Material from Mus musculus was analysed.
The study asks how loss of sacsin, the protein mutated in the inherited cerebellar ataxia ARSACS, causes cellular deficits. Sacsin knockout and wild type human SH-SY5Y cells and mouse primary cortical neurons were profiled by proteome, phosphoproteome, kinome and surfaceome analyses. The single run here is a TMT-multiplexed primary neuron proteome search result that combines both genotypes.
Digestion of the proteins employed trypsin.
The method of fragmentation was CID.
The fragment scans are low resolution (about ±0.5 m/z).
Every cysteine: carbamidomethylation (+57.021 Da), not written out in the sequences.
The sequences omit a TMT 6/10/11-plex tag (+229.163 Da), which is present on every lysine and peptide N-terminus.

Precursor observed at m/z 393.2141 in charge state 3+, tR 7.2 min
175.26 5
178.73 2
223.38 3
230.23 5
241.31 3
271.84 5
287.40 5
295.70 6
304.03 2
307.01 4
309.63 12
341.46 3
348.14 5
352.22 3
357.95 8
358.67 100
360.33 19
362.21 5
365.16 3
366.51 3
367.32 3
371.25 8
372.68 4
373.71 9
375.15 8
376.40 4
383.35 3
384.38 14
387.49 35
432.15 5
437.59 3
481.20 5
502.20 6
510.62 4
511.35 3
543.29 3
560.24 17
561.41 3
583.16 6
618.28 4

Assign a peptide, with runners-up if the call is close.
GPPHQQER
How sure: 99%

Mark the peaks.
304.03 y2
309.63 b4²⁺
373.71 b5²⁺
384.38 b2
387.49 precursor-H2O³⁺
432.15 y3
481.20 b3
560.24 y4
561.41 y4 M+1
618.28 b4

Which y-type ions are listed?
y2, y3 and y4.

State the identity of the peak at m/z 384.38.
The signal at m/z 384.38 corresponds to b2, namely the first 2 residues (GP), charge 1+.

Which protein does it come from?
Sodium-driven chloride bicarbonate exchanger (Slc4a10, Q5DTL9), residues 308 to 315.

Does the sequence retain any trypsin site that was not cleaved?
It has none.